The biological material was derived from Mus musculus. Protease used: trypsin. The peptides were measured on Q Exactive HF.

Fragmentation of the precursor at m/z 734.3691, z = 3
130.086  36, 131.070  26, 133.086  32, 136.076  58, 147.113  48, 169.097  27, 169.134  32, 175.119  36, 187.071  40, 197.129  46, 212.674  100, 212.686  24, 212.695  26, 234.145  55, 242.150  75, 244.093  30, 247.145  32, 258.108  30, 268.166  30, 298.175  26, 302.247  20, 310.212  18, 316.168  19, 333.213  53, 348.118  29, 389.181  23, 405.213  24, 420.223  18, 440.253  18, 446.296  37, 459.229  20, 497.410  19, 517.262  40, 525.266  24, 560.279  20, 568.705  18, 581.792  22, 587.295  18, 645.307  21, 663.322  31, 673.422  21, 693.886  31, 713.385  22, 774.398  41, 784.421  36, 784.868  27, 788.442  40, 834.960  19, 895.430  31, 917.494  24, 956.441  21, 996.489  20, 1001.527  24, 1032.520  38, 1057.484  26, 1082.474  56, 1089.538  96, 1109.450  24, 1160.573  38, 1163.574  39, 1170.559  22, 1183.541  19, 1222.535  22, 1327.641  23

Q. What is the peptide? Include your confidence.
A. SKEATPVAAGEAGDEDGAVIVSK
Confidence: 0.99

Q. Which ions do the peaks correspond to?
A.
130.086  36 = y1-NH3, 131.070  26 = ?, 133.086  32 = ?, 136.076  58 = ?, 147.113  48 = y1, 169.097  27 = ?, 169.134  32 = ?, 175.119  36 = ?, 187.071  40 = ?, 197.129  46 = ?, 212.674  100 = ?, 212.686  24 = ?, 212.695  26 = ?, 234.145  55 = y2, 242.150  75 = int VAA, 244.093  30 = int AGD, 247.145  32 = ?, 258.108  30 = int AGE, 268.166  30 = int PVA, 298.175  26 = int TPV, 302.247  20 = ?, 310.212  18 = ?, 316.168  19 = ?, 333.213  53 = y3, 348.118  29 = ?, 389.181  23 = ?, 405.213  24 = ?, 420.223  18 = ?, 440.253  18 = ?, 446.296  37 = y4, 459.229  20 = ?, 497.410  19 = ?, 517.262  40 = b5, 525.266  24 = int PVAAGE, 560.279  20 = ?, 568.705  18 = ?, 581.792  22 = ?, 587.295  18 = ?, 645.307  21 = y13(2+), 663.322  31 = ?, 673.422  21 = y7, 693.886  31 = ?, 713.385  22 = b7, 774.398  41 = ?, 784.421  36 = b8, 784.868  27 = ?, 788.442  40 = y8, 834.960  19 = ?, 895.430  31 = ?, 917.494  24 = y9, 956.441  21 = ?, 996.489  20 = ?, 1001.527  24 = ?, 1032.520  38 = y10, 1057.484  26 = ?, 1082.474  56 = ?, 1089.538  96 = y11, 1109.450  24 = ?, 1160.573  38 = y12, 1163.574  39 = ?, 1170.559  22 = ?, 1183.541  19 = ?, 1222.535  22 = ?, 1327.641  23 = ?

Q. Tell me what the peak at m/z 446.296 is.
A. The ion y4 gives the peak at m/z 446.296; it corresponds to the last 4 residues (IVSK), charge 1+.

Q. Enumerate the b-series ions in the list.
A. b5, b7 and b8.